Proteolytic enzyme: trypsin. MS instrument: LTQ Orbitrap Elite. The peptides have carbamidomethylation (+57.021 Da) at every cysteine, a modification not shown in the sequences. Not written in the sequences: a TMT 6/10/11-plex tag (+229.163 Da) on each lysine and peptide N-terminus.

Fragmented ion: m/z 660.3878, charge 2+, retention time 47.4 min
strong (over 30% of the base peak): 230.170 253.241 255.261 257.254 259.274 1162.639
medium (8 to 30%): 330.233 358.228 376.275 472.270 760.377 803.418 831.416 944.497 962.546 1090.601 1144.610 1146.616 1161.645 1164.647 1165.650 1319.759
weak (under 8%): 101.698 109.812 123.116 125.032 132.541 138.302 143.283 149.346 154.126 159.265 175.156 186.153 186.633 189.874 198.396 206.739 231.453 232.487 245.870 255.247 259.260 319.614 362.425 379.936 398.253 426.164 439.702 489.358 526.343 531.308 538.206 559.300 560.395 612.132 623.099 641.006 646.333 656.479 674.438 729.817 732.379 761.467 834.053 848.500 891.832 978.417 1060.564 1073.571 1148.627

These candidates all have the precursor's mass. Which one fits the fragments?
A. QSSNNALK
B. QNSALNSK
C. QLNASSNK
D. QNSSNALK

Best fit: D

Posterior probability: 99%
Peak annotations:
230.170,cleaved tag
330.233,a1
358.228,b1
376.275,y1
472.270,b2
489.358,y2
531.308,a3
559.300,b3
560.395,y3
646.333,b4
674.438,y4
732.379,a5
760.377,b5
761.467,y5
803.418,a6
831.416,b6
848.500,y6
944.497,b7
962.546,y7
1319.759,p